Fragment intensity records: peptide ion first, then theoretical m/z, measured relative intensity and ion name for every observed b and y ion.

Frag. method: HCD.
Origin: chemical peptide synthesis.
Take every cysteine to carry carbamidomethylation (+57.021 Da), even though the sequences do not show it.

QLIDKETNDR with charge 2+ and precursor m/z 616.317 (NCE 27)
175.119,50 = y1 | 242.150,57 = b2 | 355.234,21 = b3 | 381.691,11 = y6^2
439.204,11 = y7^2 | 470.261,7 = b4 | 495.746,39 = y8^2 | 505.237,32 = y4
552.288,29 = y9^2 | 634.279,57 = y5 | 762.374,57 = y6 | 877.401,86 = y7
990.485,100 = y8 | 1057.516,7 = b9

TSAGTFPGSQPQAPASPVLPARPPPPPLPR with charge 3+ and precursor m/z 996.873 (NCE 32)
175.119,1 = y1 | 272.172,2 = y2 | 317.146,2 = b4 | 418.193,2 = b5
565.262,3 = b6 | 597.859,5 = y11^2 | 654.401,2 = y12^2 | 752.462,6 = y14^2
795.978,3 = y15^2 | 831.496,1 = y16^2 | 870.520,7 = y8 | 880.023,39 = y17^2
915.541,12 = y18^2 | 934.427,2 = b10 | 979.570,5 = y19^2 | 1028.097,100 = y20^2
1092.126,7 = y21^2 | 1135.642,5 = y22^2 | 1164.153,7 = y23^2 | 1212.679,65 = y24^2
1286.213,5 = y25^2

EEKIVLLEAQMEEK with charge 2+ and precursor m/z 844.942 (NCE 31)
147.113,12 = y1 | 259.092,7 = b2 | 276.155,16 = y2 | 387.187,27 = b3
405.198,8 = y3 | 500.271,55 = b4 | 536.238,19 = y4 | 599.340,27 = b5
664.297,11 = y5 | 712.424,10 = b6 | 715.900,22 = y12^2 | 735.334,37 = y6
780.421,8 = y13^2 | 825.508,6 = b7 | 864.377,55 = y7 | 954.551,5 = b8
977.461,70 = y8 | 1025.588,2 = b9 | 1090.545,96 = y9 | 1189.613,100 = y10
1284.687,2 = b11 | 1302.697,40 = y11 | 1430.792,2 = y12

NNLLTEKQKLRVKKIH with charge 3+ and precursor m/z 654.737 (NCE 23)
156.077,59 = y1 | 229.093,47 = b2 | 269.161,12 = y2 | 342.177,44 = b3
455.261,11 = b4 | 575.383,9 = y9^2 | 639.430,20 = y10^2 | 703.951,17 = y11^2
754.475,100 = y12^2 | 783.478,7 = b13^2 | 811.017,96 = y13^2 | 847.525,20 = b14^2
867.559,41 = y14^2 | 904.067,52 = b15^2

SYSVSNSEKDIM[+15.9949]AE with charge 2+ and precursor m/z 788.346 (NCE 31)
148.060,38 = y1 | 219.098,53 = y2 | 251.103,100 = b2 | 338.135,74 = b3
366.133,35 = y3 | 437.203,5 = b4 | 479.217,5 = y4 | 524.235,8 = b5
549.241,8 = b10^2 | 722.339,22 = y6 | 851.382,14 = y7 | 938.414,27 = y8
1052.456,19 = y9 | 1097.475,38 = b10 | 1139.489,77 = y10 | 1210.559,29 = b11
1238.557,14 = y11 | 1325.589,21 = y12 | 1357.594,5 = b12

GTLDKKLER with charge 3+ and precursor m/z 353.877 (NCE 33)
159.076,12 = b2 | 175.119,38 = y1 | 273.174,3 = y4^2 | 304.162,23 = y2
337.221,42 = y5^2 | 394.735,38 = y6^2 | 417.246,81 = y3 | 451.277,27 = y7^2
501.801,2 = y8^2 | 545.341,100 = y4 | 673.436,23 = y5 | 788.462,22 = y6

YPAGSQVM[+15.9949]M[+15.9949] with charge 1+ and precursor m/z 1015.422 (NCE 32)
166.053,9 = y1 | 261.123,25 = b2 | 313.089,100 = y2 | 332.160,14 = b3
389.182,17 = b4 | 412.157,37 = y3 | 476.214,26 = b5 | 604.273,85 = b6
627.248,5 = y5 | 684.269,7 = y6 | 703.341,100 = b7 | 755.306,6 = y7
850.376,24 = b8 | 852.359,30 = y8

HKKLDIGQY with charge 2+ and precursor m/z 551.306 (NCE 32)
182.081,60 = y1 | 266.161,17 = b2 | 310.140,13 = y2 | 311.687,4 = b5^2
367.161,6 = y3 | 368.229,17 = b6^2 | 394.256,3 = b3 | 396.740,11 = b7^2
460.769,100 = b8^2 | 480.245,3 = y4 | 482.777,2 = y8^2 | 507.340,5 = b4
622.367,19 = b5 | 792.473,14 = b7 | 836.451,14 = y7 | 920.531,9 = b8
964.546,13 = y8

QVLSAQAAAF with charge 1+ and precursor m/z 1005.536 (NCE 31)
228.134,100 = b2 | 237.123,24 = y2 | 308.160,13 = y3 | 341.218,70 = b3
428.250,38 = b4 | 499.287,76 = b5 | 627.346,22 = b6 | 698.383,36 = b7
769.420,28 = b8

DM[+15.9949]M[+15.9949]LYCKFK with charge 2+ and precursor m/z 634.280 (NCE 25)
147.113,29 = y1 | 263.070,40 = b2 | 294.181,37 = y2 | 410.105,33 = b3
422.276,17 = y3 | 487.693,2 = b7^2 | 503.248,26 = y7^2 | 523.189,23 = b4
561.227,1 = b8^2 | 576.766,100 = y8^2 | 582.307,43 = y4 | 686.252,11 = b5
745.370,68 = y5 | 846.283,7 = b6 | 858.454,42 = y6 | 974.378,5 = b7
1005.490,46 = y7 | 1121.446,17 = b8

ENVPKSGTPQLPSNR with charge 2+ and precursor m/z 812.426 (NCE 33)
175.119,5 = y1 | 244.093,51 = b2 | 343.161,8 = b3 | 376.194,2 = y3
473.247,39 = y4 | 586.331,6 = y5 | 592.823,10 = y11^2 | 641.349,100 = y12^2
655.341,2 = b6 | 690.883,11 = y13^2 | 714.389,1 = y6 | 747.905,3 = y14^2
811.442,56 = y7 | 912.490,6 = y8 | 969.511,25 = y9 | 1038.521,6 = b10
1056.543,57 = y10 | 1151.605,1 = b11 | 1184.638,11 = y11 | 1281.691,64 = y12